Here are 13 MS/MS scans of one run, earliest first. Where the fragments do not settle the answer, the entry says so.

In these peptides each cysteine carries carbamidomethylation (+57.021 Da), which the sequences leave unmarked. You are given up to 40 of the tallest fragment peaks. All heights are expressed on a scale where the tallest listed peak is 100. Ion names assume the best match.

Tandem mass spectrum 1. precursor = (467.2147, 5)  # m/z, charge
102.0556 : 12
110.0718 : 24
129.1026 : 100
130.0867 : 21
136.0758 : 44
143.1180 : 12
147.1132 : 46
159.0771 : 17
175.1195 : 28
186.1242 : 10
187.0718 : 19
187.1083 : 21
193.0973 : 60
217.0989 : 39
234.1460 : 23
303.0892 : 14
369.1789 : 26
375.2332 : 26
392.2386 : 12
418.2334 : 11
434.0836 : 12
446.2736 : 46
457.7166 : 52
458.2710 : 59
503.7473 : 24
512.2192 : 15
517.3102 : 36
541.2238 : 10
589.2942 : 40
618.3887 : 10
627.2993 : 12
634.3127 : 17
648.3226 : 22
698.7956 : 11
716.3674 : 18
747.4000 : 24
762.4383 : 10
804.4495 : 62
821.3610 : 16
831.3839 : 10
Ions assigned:
y1+ +R: 175.1195
y3+ +TV: 375.2332
y4+ +A: 446.2736
y5+ +A: 517.3102
b14++: 698.7956
imm. H: 110.0718
Call: HSDSGSDSKHDATASSSSAAATVR, 0.60
Precursor neutral mass: 2331.037 Da

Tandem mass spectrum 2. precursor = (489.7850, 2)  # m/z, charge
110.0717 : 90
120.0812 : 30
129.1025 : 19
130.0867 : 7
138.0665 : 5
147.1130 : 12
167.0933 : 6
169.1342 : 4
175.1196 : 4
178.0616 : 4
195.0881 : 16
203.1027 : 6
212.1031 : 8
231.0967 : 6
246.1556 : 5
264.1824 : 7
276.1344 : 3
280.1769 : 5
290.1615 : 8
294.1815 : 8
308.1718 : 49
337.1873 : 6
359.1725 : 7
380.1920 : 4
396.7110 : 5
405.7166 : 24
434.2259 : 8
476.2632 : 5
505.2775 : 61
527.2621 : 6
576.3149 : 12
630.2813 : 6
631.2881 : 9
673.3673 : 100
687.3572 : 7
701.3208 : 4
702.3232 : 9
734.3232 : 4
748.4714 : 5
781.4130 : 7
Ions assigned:
y1+ +K: 147.1130
y6+: 748.4714
b2+ +TE: 231.0967
y1-H2O+: 129.1025
y1-NH3+: 130.0867
a2+: 203.1027
imm. F: 120.0812
Call: TEVQVFKK, 0.90
Precursor mass error: +0.9 ppm; Precursor neutral mass: 977.555 Da
Probably mixed in: IGHPAPNFK/2 at m/z 490.77, with y2+ 294.1815, b3+ 308.1718, b5+ 476.2632, y4+ 505.2775, y5+ 576.3149, y6+ 673.3673, b7+ 687.3572

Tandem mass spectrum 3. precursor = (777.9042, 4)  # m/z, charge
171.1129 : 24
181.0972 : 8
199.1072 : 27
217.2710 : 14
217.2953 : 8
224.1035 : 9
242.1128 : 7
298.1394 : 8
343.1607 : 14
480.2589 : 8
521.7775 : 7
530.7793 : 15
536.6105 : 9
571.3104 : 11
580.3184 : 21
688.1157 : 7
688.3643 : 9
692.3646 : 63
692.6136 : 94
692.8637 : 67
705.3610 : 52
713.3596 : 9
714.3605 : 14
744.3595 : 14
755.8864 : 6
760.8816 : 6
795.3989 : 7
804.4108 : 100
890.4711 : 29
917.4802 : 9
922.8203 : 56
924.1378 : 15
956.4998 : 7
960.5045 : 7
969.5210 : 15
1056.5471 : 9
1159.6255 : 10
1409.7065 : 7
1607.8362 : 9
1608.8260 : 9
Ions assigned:
y6+: 744.3595
y8+ +PK: 969.5210
y9+ +S: 1056.5471
y12+ +PQQ: 1409.7065
y12++: 705.3610
y13++ +T: 755.8864
y14+ +P: 1607.8362
y14++: 804.4108
y14+++: 536.6105
y25+++: 890.4711
y26+++ +P: 922.8203
y27+++ +T: 956.4998
b3+ +GSP: 242.1128
b4+ +T: 343.1607
y14-H2O++: 795.3989
b3-H2O+: 224.1035
b15-H2O++: 692.8637
int PT-CO: 171.1129
int PT-H2O: 181.0972
int PT: 199.1072
int PRPTAG: 580.3184
y14+ isotope: 1608.8260
Call: GSPTPPGPRPTAGQTVPTPQQSPKPQEQSR, 0.90
Precursor mass error: +4.1 ppm; Precursor neutral mass: 3107.588 Da

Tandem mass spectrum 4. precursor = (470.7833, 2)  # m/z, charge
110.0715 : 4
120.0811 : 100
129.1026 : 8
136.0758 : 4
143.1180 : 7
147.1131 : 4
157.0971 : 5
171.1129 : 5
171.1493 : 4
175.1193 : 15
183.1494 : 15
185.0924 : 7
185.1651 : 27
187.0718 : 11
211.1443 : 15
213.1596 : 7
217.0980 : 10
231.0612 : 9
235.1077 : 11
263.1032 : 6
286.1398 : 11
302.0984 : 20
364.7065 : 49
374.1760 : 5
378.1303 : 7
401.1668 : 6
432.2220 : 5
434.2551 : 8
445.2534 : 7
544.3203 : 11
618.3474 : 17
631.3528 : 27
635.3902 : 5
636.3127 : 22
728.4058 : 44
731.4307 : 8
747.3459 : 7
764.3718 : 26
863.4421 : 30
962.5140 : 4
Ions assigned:
y1+ +R: 175.1193
y4+ +NGV: 445.2534
y5+ +V: 544.3203
y6+ +S: 631.3528
y7+ +P: 728.4058
y7++: 364.7065
b2+ +LV: 213.1596
a2+: 185.1651
Call: LVPSVNGVR, 0.99
Precursor mass error: +2.0 ppm; Precursor neutral mass: 939.552 Da

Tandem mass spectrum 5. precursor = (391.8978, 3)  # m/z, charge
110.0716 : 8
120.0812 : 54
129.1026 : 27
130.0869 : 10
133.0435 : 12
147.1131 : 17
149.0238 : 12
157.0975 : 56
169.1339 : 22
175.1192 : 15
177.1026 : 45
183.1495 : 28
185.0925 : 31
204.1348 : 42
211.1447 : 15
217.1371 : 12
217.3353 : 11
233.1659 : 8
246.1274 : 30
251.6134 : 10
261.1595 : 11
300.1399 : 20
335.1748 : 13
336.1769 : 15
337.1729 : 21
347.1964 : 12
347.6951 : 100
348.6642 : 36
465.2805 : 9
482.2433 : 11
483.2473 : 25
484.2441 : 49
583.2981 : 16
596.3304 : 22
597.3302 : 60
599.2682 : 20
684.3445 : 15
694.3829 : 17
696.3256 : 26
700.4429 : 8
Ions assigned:
y1+ +R: 175.1192
y6+: 700.4429
y9++ +TGA: 465.2805
a2+: 217.1371
Call: LMTGAGNILKR, 0.90
Precursor mass error: +1.4 ppm; Precursor neutral mass: 1172.672 Da

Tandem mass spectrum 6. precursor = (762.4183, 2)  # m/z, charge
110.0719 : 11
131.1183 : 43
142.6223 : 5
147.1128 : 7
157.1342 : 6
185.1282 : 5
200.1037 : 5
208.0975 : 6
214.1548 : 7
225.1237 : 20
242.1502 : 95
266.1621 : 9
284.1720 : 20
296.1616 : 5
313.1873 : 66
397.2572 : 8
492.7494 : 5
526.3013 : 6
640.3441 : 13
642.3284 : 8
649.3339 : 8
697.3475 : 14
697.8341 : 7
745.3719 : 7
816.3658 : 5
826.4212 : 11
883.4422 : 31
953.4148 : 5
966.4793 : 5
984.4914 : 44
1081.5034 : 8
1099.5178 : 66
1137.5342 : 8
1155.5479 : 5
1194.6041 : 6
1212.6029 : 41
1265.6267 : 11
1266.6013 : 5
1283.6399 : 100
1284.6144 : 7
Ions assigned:
y1+ +K: 147.1128
y11++: 649.3339
y12-NH3++: 697.3475
imm. H: 110.0719
Call: ILHCLGLAEEIQK, 0.60
Precursor neutral mass: 1522.822 Da
Probably mixed in: LQALDTGWNELHK/2 at m/z 762.90, with b2+ 242.1502, y2+ 284.1720, b3+ 313.1873, y3+ 397.2572, y4+ 526.3013, y5+ 640.3441, y6+ 826.4212, y7+ 883.4422, y8+ 984.4914, y9+ 1099.5178, y10+ 1212.6029, y11+ 1283.6399

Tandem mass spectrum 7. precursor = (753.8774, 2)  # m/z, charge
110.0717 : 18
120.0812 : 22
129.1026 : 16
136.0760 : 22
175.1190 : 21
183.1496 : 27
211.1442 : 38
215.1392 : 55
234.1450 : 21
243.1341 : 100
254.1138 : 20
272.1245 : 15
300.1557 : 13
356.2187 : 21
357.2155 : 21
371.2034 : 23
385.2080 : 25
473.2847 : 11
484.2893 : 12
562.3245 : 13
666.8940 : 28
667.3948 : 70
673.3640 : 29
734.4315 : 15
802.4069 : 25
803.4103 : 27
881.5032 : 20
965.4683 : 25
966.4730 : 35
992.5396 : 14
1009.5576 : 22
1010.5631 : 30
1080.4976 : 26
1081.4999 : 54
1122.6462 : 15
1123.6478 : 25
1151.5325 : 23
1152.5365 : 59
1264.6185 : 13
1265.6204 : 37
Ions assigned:
y1+ +R: 175.1190
y4+ +NLA: 473.2847
y6+ +AE: 673.3640
y7+ +E: 802.4069
y8+ +Y: 965.4683
y9+ +D: 1080.4976
y10+ +A: 1151.5325
y11+ +L: 1264.6185
b2+ +LE: 243.1341
b3+ +L: 356.2187
a2+: 215.1392
int LAD: 300.1557
imm. Y: 136.0760
Call: LELADYEAENLAR, 0.99
Precursor mass error: +2.7 ppm; Precursor neutral mass: 1505.740 Da

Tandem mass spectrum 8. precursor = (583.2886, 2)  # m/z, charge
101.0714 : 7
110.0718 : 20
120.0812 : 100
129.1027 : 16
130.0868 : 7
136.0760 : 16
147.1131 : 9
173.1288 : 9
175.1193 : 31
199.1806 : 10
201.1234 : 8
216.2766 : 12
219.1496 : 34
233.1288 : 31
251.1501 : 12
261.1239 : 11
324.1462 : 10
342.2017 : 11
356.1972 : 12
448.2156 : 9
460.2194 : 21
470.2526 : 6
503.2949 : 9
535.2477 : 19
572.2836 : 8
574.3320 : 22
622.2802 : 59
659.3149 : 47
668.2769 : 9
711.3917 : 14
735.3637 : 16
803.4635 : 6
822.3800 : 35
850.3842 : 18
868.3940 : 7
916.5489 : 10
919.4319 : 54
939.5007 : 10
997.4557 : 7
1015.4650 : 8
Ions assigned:
y1+ +R: 175.1193
y4+ +YFS: 572.2836
y5+ +S: 659.3149
y6+ +Y: 822.3800
y7+ +P: 919.4319
y7++: 460.2194
a2+: 219.1496
int PY-CO: 233.1288
int PY: 261.1239
imm. F: 120.0812
imm. Y: 136.0760
Call: FVPYSYFSR, 0.99
Precursor mass error: +1.9 ppm; Precursor neutral mass: 1164.563 Da
Probably mixed in: WHTQDLSFLSSSADR/3 at m/z 583.95, with b2+ 324.1462, y4+ 448.2156, y5+ 535.2477, y6+ 622.2802, b5+ 668.2769, y7+ 735.3637, b7+ 868.3940, b8+ 1015.4650

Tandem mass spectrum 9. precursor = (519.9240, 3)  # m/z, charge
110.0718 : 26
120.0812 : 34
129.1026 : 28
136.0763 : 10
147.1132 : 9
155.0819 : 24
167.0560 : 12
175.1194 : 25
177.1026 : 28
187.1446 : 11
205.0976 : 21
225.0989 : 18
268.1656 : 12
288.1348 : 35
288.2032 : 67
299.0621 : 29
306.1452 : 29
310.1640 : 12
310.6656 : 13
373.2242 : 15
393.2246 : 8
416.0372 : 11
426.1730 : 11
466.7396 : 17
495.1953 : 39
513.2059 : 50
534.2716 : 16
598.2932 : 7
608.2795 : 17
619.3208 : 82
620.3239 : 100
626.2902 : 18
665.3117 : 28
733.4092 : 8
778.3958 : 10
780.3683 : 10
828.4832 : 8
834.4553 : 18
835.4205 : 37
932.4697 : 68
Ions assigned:
y1+ +R: 175.1194
y2+ +L: 288.2032
y4+ +MD: 534.2716
y5+ +M: 665.3117
y6+ +L: 778.3958
y7+ +G: 835.4205
y8+ +P: 932.4697
y8++: 466.7396
b2+ +HS: 225.0989
b4+ +SN: 426.1730
b5+ +S: 513.2059
b6+ +L: 626.2902
b8+ +PG: 780.3683
b5-H2O+: 495.1953
b6-H2O+: 608.2795
a6+: 598.2932
int PG: 155.0819
int LPG: 268.1656
imm. H: 110.0718
Call: HSSNSLPGLMMDLR, 0.99
Precursor mass error: +4.0 ppm; Precursor neutral mass: 1556.750 Da

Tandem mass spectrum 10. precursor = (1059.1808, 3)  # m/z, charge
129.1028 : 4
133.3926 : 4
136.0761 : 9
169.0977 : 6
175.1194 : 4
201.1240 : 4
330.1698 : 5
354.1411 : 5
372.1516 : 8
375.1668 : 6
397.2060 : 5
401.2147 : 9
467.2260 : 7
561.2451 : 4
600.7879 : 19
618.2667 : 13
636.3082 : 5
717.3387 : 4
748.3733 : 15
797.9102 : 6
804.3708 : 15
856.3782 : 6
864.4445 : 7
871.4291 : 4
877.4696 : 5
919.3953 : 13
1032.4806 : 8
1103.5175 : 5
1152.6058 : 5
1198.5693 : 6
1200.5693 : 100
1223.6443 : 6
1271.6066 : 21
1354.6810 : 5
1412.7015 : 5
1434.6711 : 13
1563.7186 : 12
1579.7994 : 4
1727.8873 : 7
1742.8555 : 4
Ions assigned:
y1+ +R: 175.1194
y3+ +PE: 401.2147
y4+ +C: 561.2451
y5+ +G: 618.2667
y6+ +V: 717.3387
y7+ +S: 804.3708
y8+ +D: 919.3953
y9+ +L: 1032.4806
y10+ +A: 1103.5175
y11+ +P: 1200.5693
y11++: 600.7879
y12+ +A: 1271.6066
y12++: 636.3082
y13+ +Y: 1434.6711
y14+ +E: 1563.7186
b4+: 372.1516
b9+: 856.3782
b12+ +KDV: 1198.5693
b14+ +TL: 1412.7015
b17++ +TVE: 871.4291
b4-H2O+: 354.1411
b15-H2O++: 748.3733
b16-H2O++: 797.9102
int AP: 169.0977
int VT: 201.1240
int PALD: 397.2060
imm. Y: 136.0761
Call: AANDQGEAVKDVTLTVEYAPALDSVGCPER, 0.99
Precursor mass error: +2.1 ppm; Precursor neutral mass: 3174.521 Da

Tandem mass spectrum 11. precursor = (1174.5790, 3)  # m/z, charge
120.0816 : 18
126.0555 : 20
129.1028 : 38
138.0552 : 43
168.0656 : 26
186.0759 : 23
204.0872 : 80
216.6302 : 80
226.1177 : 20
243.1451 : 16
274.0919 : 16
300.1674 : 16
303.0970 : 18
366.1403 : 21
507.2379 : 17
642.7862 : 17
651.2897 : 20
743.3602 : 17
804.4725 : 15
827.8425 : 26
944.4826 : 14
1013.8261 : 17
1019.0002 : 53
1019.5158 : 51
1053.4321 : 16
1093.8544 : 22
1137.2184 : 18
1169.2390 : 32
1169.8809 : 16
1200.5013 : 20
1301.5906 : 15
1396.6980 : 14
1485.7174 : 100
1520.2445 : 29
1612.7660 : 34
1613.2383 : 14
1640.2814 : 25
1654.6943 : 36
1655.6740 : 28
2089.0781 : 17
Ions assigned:
y8+: 944.4826
y12+: 1485.7174
y12++: 743.3602
y29++: 1640.2814
y29+++: 1093.8544
b2+ +NK: 243.1451
b3+ +G: 300.1674
b14+: 1396.6980
b19++: 1019.0002
b2-NH3+: 226.1177
imm. F: 120.0816
Call: NKGPSPVSSEGIKDFFSMKPEWENLNQSNVR, 0.60
Precursor neutral mass: 3520.715 Da

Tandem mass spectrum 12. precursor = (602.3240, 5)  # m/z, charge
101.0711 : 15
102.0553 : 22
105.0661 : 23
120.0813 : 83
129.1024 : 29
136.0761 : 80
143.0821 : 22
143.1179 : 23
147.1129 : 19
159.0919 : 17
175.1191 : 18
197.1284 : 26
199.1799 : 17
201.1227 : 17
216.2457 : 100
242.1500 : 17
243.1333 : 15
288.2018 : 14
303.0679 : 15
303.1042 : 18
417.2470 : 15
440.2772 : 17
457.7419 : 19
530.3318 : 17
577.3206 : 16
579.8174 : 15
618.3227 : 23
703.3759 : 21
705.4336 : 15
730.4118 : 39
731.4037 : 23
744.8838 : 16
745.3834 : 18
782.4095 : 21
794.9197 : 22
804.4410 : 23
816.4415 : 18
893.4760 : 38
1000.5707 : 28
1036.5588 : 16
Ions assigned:
y1+ +K: 147.1129
y5+: 618.3227
y6+ +L: 731.4037
b13++: 794.9197
y1-H2O+: 129.1024
a1+: 101.0711
imm. E: 102.0553
imm. Y: 136.0761
Call: QKHPDKEIEQLIELANYQVLSQQQK, 0.60
Precursor neutral mass: 3006.584 Da

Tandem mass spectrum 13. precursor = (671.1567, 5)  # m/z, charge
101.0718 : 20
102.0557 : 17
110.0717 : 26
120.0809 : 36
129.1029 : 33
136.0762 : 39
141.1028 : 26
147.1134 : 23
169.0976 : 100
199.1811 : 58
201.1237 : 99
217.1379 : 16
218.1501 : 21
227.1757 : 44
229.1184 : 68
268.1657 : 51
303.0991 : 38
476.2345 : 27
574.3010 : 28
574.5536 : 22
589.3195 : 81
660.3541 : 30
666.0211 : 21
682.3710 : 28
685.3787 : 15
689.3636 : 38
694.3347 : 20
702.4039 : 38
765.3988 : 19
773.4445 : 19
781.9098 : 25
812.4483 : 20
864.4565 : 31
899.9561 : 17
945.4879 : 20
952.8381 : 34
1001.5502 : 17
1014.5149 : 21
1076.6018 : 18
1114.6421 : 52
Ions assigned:
y1+ +K: 147.1134
y2+ +A: 218.1501
y4+ +EE: 476.2345
y5+ +L: 589.3195
y6+ +L: 702.4039
y8+ +DQ: 945.4879
y27+++: 952.8381
b2+ +VE: 229.1184
b23+++: 765.3988
y1-H2O+: 129.1029
y6-NH3+: 685.3787
y7-H2O+: 812.4483
y15-NH3++: 864.4565
a2+: 201.1237
int PA-CO: 141.1028
int PA: 169.0976
int PAV: 268.1657
imm. Q: 101.0718
imm. E: 102.0557
imm. H: 110.0717
Call: VEPAVPGHHGLALGNSALHHLDALDQLLEEAK, 0.90
Precursor mass error: +3.0 ppm; Precursor neutral mass: 3350.747 Da
Probably mixed in: IILDLISESPIK/2 at m/z 670.91, with b2+ 227.1757, y6+ 660.3541, y7+ 773.4445, y9+ 1001.5502, y10+ 1114.6421

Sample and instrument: Taxon: Homo sapiens. The sample: material: brain tissue; clinical group: idiopathic Parkinson's disease. Digestion was done with trypsin. The instrument in this experiment was Q Exactive HF; ions were fragmented by HCD.